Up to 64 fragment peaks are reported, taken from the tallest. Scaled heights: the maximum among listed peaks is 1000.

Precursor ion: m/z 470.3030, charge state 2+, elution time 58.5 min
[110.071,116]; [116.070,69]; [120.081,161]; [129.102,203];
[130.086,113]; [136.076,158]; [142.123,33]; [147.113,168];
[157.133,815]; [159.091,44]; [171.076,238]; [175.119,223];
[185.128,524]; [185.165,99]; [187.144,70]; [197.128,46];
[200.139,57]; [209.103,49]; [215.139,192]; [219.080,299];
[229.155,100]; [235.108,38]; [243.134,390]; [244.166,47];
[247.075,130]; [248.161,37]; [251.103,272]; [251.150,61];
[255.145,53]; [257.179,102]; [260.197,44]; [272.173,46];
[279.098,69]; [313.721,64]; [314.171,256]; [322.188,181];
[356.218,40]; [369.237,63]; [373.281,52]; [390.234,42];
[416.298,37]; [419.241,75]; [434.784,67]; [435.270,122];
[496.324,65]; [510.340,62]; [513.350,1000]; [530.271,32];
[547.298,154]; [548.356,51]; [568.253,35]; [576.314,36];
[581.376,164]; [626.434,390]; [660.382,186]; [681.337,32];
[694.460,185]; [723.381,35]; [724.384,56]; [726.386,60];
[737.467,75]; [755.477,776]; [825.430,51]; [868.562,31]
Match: ALELPLKR [very strong, 99%]
PTMs: none
Molecular formula: C43H78N12O11
Precursor error: +0.2 ppm
Share of listed intensity explained: 54%
Cleavages seen: 6 of 7
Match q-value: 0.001
Species: Dehalobacter restrictus
Observed mass: 938.591 Da
Explained peaks: 157.133 is a2, 175.119 is y1, 185.128 is b2, 215.139 is internal-LE-CO, 243.134 is internal-LE, 257.179 is y4^2+, 313.721 is y5^2+, 314.171 is b3, 356.218 is internal-LEL, 369.237 is y6-H2O^2+, 416.298 is y3, 434.784 is y7^2+, 496.324 is y4-NH3, 513.350 is y4, 626.434 is y5, 737.467 is y6-H2O, 755.477 is y6, 868.562 is y7

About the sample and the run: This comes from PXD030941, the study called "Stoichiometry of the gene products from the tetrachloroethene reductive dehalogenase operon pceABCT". Sample source (organism): Dehalobacter restrictus. Digestion protease: trypsin. The peptide ions were fragmented by HCD; the mass spectrometer was Orbitrap Exploris 480.